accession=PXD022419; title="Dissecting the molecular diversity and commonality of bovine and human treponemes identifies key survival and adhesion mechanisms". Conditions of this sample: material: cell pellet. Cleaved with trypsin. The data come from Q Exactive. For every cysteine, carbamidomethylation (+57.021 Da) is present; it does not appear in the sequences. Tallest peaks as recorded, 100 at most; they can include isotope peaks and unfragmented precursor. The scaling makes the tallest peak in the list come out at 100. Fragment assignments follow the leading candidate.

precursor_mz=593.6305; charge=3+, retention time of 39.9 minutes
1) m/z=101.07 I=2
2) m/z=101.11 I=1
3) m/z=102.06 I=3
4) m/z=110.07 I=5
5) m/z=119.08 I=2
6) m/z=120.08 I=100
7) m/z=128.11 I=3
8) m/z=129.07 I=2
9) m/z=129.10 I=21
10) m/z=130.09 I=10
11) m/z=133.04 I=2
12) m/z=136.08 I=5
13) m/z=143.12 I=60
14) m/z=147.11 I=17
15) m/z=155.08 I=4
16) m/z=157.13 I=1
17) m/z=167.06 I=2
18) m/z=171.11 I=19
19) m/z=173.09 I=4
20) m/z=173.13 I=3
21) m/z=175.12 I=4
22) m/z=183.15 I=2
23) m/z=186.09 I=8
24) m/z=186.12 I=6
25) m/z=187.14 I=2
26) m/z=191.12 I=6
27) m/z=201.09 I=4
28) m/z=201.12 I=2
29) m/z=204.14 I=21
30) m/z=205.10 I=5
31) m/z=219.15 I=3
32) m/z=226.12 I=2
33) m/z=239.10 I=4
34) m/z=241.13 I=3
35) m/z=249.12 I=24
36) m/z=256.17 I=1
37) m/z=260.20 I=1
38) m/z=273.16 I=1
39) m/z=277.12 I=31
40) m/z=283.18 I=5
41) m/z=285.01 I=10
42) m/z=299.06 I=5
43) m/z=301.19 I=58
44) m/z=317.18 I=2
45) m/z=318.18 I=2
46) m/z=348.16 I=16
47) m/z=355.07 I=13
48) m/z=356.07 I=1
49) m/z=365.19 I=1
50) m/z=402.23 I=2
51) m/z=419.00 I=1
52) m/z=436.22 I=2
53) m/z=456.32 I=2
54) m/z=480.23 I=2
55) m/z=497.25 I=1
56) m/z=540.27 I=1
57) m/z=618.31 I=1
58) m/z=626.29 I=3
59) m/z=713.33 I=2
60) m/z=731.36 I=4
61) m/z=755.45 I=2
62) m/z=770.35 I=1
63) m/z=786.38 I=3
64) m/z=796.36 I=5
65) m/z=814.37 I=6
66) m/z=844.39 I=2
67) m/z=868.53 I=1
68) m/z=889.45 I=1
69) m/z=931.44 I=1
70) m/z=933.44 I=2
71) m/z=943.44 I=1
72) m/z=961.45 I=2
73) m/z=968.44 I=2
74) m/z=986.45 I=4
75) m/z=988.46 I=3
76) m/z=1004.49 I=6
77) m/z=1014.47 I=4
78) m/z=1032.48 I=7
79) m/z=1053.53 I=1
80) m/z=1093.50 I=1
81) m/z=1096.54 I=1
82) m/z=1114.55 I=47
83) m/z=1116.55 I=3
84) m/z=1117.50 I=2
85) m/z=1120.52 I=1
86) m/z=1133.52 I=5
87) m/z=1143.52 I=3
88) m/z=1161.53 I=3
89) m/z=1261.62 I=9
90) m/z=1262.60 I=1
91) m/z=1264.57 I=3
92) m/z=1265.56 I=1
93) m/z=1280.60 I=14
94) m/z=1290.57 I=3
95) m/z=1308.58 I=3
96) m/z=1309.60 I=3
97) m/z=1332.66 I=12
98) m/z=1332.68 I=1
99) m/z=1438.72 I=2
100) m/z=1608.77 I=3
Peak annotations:
- 147.11: y1
- 204.14: y2
- 301.19: y3
- 402.23: y4
- 618.31: y6
- 889.45: y8
- 1114.55: y10
- 1261.62: y11
- 1332.66: y12
- 731.36: y13++
- 1608.77: y14
- 171.11: b2
- 318.18: b3
- 129.10: y1-H2O
- 130.09: y1-NH3
- 186.12: y2-H2O
- 283.18: y3-H2O
- 436.22: y8-H2O++
- 1096.54: y10-H2O
- 143.12: a2
- 155.08: internal PG
- 173.09: internal EA-CO
- 201.09: internal EA
- 226.12: internal PQ
- 249.12: internal FE-CO
- 277.12: internal FE
- 348.16: internal FEA
- 497.25: internal PQRD
- 626.29: internal PQRDE
- 101.07: imm. Q
- 101.11: imm. K
- 102.06: imm. E
- 120.08: imm. F
Plausible peptides:
1) AVFEAFPQRDESTPGK 99%
Mods: none
Theoretical neutral mass: 1777.8635 Da
Precursor mass error: +3.5 ppm
Stretches of unproven order: A1-V2, P7-Q8, R9-D10, E11-S12